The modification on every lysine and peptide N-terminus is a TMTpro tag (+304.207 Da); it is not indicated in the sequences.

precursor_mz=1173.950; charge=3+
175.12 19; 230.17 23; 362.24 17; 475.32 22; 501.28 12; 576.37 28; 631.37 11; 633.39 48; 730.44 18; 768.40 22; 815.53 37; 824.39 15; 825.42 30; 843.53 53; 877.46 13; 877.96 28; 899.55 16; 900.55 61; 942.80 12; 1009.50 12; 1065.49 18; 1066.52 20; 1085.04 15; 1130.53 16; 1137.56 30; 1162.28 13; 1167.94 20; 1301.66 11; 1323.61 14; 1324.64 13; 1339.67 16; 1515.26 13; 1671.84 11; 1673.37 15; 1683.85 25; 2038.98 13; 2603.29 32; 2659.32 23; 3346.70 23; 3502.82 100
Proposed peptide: GLTGPIGPP(+15.99)GP(+15.99)AGAP(+15.99)GDKGEAGPSGPP(+15.99)GPTGAR
ID confidence: unlikely
Other candidates: GLTGPIGP(+15.99)P(+15.99)GPAGAP(+15.99)GDKGEAGPSGPP(+15.99)GPTGAR (unlikely)
These differ only in where the modification sits.
Observed mass: 3518.828 Da
Fragment annotation (first sequence): {"175.12": "y1", "362.24": "b1", "475.32": "b2", "501.28": "y5", "576.37": "b3", "633.39": "b4", "730.44": "b5", "768.40": "y8", "815.53": "a6", "825.42": "y9", "843.53": "b6", "900.55": "b7", "1009.50": "y11", "1066.52": "y12", "1085.04": "y21++", "1137.56": "y13", "1167.94": "p-H2O+++", "1301.66": "y26-H2O++", "1323.61": "y15", "1673.37": "b32++", "2603.29": "y26-NH3", "2659.32": "y27-H2O"}

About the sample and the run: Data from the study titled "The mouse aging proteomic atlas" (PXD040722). Sample organism: Mus musculus. Experimental condition: strain: C57BL/6J; genotype: wild type; mixed in run: ages 6, 15, 24 and 30 months. Enzyme used for proteolysis: trypsin. Data acquired on Orbitrap Fusion Lumos.